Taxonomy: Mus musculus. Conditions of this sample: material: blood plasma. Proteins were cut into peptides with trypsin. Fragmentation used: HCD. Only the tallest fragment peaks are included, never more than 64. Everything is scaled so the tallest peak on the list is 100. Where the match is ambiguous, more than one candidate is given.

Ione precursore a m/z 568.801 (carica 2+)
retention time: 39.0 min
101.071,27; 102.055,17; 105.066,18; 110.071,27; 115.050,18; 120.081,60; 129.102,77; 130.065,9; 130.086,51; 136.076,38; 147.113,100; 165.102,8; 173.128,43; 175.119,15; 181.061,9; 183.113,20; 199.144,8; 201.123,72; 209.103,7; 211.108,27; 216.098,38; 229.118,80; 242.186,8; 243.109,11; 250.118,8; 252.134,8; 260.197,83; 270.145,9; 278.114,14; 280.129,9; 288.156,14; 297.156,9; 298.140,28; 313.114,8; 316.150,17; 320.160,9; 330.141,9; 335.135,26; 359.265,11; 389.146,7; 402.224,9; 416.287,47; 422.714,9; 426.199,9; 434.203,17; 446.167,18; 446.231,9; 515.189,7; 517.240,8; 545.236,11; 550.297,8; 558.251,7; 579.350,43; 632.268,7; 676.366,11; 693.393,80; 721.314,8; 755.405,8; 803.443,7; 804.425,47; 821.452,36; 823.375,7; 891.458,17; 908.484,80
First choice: (+27.99)-SLSQNYGVLK (confidence 80%) or S(+27.99)LSQNYGVLK (confidence 5%)
Protein: Peroxiredoxin-2 (Prdx2, Q61171) | Organism: Mus musculus | Neutral mass: 1135.587 Da
Identified fragments, assuming the first: 101.071 [immonium Q], 129.102 [y1-H2O], 130.086 [y1-NH3], 136.076 [immonium Y], 147.113 [y1], 201.123 [a2], 211.108 [b2-H2O], 216.098 [internal SQ], 229.118 [b2], 242.186 [y2-H2O], 243.109 [internal QN], 250.118 [internal NY-CO], 260.197 [y2], 278.114 [internal NY], 288.156 [a3], 298.140 [b3-H2O], 316.150 [b3], 320.160 [internal YGV], 330.141 [internal SQN], 335.135 [internal NYG], 359.265 [y3], 416.287 [y4], 426.199 [b4-H2O], 434.203 [internal NYGV], 446.231 [y8-NH3++], 558.251 [b5], 579.350 [y5], 676.366 [y6-NH3], 693.393 [y6], 721.314 [b6], 804.425 [y7-NH3], 821.452 [y7], 891.458 [y8-NH3], 908.484 [y8]